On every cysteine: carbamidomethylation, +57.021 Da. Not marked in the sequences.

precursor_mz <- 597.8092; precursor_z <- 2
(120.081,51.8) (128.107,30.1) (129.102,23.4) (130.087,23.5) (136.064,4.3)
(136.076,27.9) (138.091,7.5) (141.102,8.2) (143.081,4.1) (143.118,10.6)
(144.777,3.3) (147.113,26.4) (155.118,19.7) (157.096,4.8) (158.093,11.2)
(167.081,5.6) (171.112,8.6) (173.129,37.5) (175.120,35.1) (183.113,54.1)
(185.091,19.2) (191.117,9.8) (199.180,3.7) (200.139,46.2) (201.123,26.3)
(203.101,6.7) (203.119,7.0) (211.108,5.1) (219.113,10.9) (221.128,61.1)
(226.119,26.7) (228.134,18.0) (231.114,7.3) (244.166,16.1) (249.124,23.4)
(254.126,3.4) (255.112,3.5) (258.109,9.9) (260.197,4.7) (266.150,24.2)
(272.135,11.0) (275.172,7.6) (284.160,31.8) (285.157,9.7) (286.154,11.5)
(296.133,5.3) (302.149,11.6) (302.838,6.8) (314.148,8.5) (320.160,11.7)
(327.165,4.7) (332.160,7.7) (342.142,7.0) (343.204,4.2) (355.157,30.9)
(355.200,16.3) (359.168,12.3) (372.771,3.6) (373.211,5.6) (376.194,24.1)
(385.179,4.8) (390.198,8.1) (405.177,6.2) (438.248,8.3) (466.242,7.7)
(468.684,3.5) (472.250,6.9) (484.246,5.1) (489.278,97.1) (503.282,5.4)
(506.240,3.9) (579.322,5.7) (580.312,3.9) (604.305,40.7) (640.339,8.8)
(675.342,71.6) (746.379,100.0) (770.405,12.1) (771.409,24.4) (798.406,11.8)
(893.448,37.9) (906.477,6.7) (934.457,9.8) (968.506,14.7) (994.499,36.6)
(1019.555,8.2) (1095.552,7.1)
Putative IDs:
1. VTTFAADISNR [secure, 99%]
Chemical formula: C51H83N15O18 | Intensity explained: 58% | Taxon: Proteus mirabilis | Measured neutral mass: 1193.604 Da
Fragment annotation:
120.081  immonium F
143.081  int(AA)
158.093  y1-NH3
173.129  a2
175.120  y1
183.113  b2-H2O
185.091  int(TT-H2O)
191.117  int(FA-CO)
201.123  b2
203.101  int(TT)
219.113  int(FA)
221.128  int(TF-CO)
231.114  int(TF-H2O)
249.124  int(TF)
258.109  int(AAD)
272.135  y2-NH3
284.160  b3-H2O
302.149  int(TFA-H2O)
320.160  int(TFA)
359.168  y3-NH3
376.194  y3
405.177  int(FAAD)
472.250  y4-NH3
489.278  y4
604.305  y5
675.342  y6
746.379  y7
893.448  y8
994.499  y9
1095.552  y10
Looks chimeric with: NIGISAHIDAGK (2+, m/z 598.32): y1 147.113, b2 228.134, y3 275.172, b3 285.157, y4 390.198, y5 503.282, y6 640.339, y8 798.406

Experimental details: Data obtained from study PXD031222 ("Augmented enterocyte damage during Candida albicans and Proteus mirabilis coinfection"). Species listed for the study: Candida albicans and Proteus mirabilis HI4320. The sample: strain: HI4320; medium: KBM cell culture medium; treatment: none (unconditioned medium); time: 5 h. Peptides were generated by digestion with trypsin. The mass spectrometer was Q Exactive HF.